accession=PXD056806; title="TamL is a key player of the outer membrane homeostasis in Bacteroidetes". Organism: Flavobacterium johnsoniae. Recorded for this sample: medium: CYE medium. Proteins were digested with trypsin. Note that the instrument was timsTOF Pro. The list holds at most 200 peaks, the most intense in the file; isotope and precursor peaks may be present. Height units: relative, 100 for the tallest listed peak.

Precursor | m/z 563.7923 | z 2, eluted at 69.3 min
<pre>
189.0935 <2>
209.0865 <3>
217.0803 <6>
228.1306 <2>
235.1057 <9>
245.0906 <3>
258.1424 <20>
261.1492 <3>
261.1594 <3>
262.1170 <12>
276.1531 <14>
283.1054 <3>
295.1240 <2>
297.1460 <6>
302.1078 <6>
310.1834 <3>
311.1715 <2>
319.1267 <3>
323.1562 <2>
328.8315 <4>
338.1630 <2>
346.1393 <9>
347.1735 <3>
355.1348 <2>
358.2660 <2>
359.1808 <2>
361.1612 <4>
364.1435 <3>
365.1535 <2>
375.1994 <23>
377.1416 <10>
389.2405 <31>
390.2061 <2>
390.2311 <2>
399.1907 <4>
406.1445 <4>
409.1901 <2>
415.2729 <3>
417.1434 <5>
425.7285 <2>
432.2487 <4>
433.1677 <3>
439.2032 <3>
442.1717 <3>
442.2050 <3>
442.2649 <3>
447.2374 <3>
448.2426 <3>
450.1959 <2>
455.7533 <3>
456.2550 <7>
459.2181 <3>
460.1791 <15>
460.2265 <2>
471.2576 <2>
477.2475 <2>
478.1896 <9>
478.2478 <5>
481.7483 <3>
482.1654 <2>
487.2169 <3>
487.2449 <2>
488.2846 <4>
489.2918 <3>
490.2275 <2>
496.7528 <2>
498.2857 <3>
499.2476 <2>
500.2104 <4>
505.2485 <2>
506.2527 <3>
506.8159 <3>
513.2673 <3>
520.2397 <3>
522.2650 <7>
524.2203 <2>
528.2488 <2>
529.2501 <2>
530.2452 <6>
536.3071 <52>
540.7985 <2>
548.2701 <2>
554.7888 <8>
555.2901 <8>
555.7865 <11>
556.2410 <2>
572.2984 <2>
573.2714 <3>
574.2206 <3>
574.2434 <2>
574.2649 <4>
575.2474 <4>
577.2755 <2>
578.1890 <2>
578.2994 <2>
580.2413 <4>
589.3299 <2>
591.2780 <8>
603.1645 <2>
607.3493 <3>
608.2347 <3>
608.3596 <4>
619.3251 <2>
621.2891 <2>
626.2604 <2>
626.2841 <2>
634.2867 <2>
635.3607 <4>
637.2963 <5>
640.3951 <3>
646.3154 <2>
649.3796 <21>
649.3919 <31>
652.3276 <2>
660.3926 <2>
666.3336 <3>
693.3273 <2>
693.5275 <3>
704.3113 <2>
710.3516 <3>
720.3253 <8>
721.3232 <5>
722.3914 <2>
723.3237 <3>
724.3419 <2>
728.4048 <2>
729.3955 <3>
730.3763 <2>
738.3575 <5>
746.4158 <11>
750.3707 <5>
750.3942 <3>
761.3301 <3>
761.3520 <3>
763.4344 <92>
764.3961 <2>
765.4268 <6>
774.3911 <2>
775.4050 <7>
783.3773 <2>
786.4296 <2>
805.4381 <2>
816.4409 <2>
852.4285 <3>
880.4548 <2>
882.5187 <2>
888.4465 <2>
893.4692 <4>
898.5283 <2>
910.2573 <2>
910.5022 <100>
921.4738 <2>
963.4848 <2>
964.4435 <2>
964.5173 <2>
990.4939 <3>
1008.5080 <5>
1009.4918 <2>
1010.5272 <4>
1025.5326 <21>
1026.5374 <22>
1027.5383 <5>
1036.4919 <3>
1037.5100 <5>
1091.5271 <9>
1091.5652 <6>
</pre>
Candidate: TDFNLFIEK [very high, 99%]
Molecular formula: C53H79N11O16
Monoisotopic mass: 1125.5706 Da
Share of listed intensity explained: 58%
Cleavages seen: 7 of 8
From protein: Aminopeptidase (SAMN05444388_11423, A0A1M5UJM0)
Order not shown by the fragments: E8-K9
Matched peaks:
- b2, 217.0803
- y2-H2O, 258.1424
- internal-LF, 261.1594
- internal-FN, 262.1170
- y2, 276.1531
- b3-H2O, 346.1393
- b3, 364.1435
- internal-FNL, 375.1994
- y3, 389.2405
- y7-NH3^2, 447.2374
- a4, 450.1959
- y7^2, 455.7533
- b4-H2O, 460.1791
- b4, 478.1896
- internal-NLFI, 488.2846
- internal-NLFI+i, 489.2918
- internal-DFNL, 490.2275
- y8^2, 513.2673
- y4, 536.3071
- p-H2O^2, 554.7888
- p-NH3^2, 555.2901
- b5-H2O, 573.2714
- b5-NH3, 574.2434
- b5, 591.2780
- y5, 649.3919
- a6, 710.3516
- b6-H2O, 720.3253
- b6-H2O+i, 721.3232
- b6, 738.3575
- y6-NH3, 746.4158
- y6, 763.4344
- y7-NH3, 893.4692
- y7, 910.5022
- y8-NH3, 1008.5080
- y8, 1025.5326
- y8+i, 1026.5374
- y8+2i, 1027.5383